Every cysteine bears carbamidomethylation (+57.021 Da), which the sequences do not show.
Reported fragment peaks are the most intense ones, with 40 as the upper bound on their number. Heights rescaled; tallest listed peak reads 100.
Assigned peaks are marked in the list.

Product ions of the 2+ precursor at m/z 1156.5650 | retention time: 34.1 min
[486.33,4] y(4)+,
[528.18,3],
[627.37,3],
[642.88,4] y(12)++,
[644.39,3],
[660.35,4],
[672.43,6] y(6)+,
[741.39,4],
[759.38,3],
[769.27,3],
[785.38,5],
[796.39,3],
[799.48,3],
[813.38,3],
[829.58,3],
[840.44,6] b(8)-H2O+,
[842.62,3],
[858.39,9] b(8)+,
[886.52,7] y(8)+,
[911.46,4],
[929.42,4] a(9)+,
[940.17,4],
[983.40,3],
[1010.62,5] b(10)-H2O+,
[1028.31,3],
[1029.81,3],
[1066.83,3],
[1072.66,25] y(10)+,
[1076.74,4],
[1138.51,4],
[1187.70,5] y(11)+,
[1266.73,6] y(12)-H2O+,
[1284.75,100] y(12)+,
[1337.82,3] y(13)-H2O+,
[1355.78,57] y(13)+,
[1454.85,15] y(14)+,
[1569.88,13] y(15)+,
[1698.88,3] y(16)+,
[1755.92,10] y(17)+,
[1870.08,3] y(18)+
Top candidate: VVDENGEDVAPDGETIGEIVVR (99%)
PTMs: none | Formula: C97H158N26O39 | Precursor neutral mass: 2311.115 Da

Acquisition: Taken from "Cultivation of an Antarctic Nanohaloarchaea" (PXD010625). The study cultivates the Antarctic nanohaloarchaeon Candidatus Nanohaloarchaeum antarcticus and shows it depends on the haloarchaeal host Halorubrum lacusprofundi. Proteomics of an enrichment co-culture rich in the nanohaloarchaeon assessed its metabolic pathways and the very large SPEARE protein. Protein from one culture was separated by gel electrophoresis into molecular-weight slices, and each slice was analysed. Experimental condition: run type: fraction series; organism: Candidatus Nanohaloarchaeum antarcticus with Halorubrum lacusprofundi (enrichment co-culture); material: cells (whole cell protein extract); extract: SDS-PAGE gel slice, in-gel trypsin digest; fraction: gel slice 95-175 kDa. Enzyme: trypsin. Source instrument: Orbitrap Fusion Lumos. Expect fragment mass errors of up to 0.5 m/z.